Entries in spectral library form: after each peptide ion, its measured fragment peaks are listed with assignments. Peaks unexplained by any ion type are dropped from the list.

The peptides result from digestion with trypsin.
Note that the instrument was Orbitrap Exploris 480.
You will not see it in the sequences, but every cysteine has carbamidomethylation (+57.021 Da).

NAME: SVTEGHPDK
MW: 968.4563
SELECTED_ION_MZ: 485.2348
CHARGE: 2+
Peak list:
110.0712 : 46 [H immonium]; 129.1021 : 26 [y1-H2O+]; 147.1127 : 14 [y1+]; 159.0763 : 8 [internal EG-CO];
159.1127 : 91 [a2+]; 167.0928 : 5 [internal GH-CO]; 187.0712 : 4 [internal EG]; 187.1080 : 17 [b2+];
195.0875 : 4 [internal GH]; 203.1030 : 4 [internal TE-CO]; 231.0973 : 3 [internal TE]; 235.1193 : 5 [internal HP];
324.1302 : 4 [internal EGH]; 359.1925 : 24 [y3+]; 407.1653 : 5 [internal GHPD]; 425.1775 : 23 [internal TEGH];
476.2333 : 4 [precursor-H2O++]; 496.2522 : 4 [y4+]; 553.2715 : 21 [y5+]; 682.3163 : 11 [y6+];
783.3632 : 100 [y7+]
//
Confidence: 0.99

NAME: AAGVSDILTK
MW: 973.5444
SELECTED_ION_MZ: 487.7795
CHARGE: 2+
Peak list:
115.0865 : 54 [a2+]; 129.0656 : 2 [internal AG]; 129.1022 : 50 [y1-H2O+]; 130.0862 : 3 [y1-NH3+];
143.0814 : 40 [b2+]; 147.1128 : 8 [y1+]; 157.0970 : 6 [internal GV]; 197.1292 : 2 [internal LT-H2O];
200.1030 : 23 [b3+]; 215.1392 : 3 [internal LT]; 228.1349 : 2 [internal AGV]; 248.1609 : 19 [y2+];
271.1768 : 13 [a4+]; 299.1719 : 2 [b4+]; 316.1503 : 14 [internal SDI]; 343.2342 : 2 [y3-H2O+];
359.1560 : 7 [internal GVSD]; 361.2447 : 17 [y3+]; 407.7375 : 2 [y8-H2O++]; 429.2335 : 5 [internal SDIL];
474.3284 : 18 [y4+]; 589.3557 : 12 [y5+]; 658.3768 : 6 [y6-H2O+]; 676.3871 : 100 [y6+];
775.4558 : 13 [y7+]; 814.4673 : 6 [y8-H2O+]; 832.4765 : 100 [y8+]; 903.5107 : 11 [y9+]
//
Confidence: 0.99

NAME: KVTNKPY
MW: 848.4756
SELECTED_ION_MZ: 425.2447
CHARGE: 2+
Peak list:
136.0756 : 74 [Y immonium]; 200.1753 : 6 [a2+]; 210.1605 : 6 [b2-H2O+]; 211.1442 : 7 [b2-NH3+];
228.1710 : 7 [b2+]; 279.1342 : 100 [y2+]; 344.1928 : 37 [internal TNK]; 407.2289 : 25 [y3+];
441.2449 : 7 [internal TNKP]; 443.2612 : 19 [b4+]; 521.2733 : 7 [y4+]; 554.3302 : 10 [b5-NH3+];
571.3564 : 26 [b5+]; 605.2913 : 12 [y5-NH3+]; 622.3189 : 65 [y5+]; 704.3604 : 9 [y6-NH3+];
721.3876 : 43 [y6+]; 849.4858 : 57 [precursor+]
//
Confidence: 0.99

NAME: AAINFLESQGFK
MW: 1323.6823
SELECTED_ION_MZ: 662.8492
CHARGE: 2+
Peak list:
115.0865 : 15 [a2+]; 120.0807 : 54 [F immonium]; 129.1021 : 76 [y1-H2O+]; 130.0861 : 20 [y1-NH3+];
147.1127 : 43 [y1+]; 294.1817 : 15 [y2+]; 351.2028 : 18 [y3+]; 462.2312 : 68 [y4-NH3+];
566.2954 : 34 [y5+]; 695.3351 : 69 [y6+]; 808.4196 : 91 [y7+]; 1052.5043 : 25 [y9-NH3+];
1069.5306 : 100 [y9+]
//
Confidence: 0.99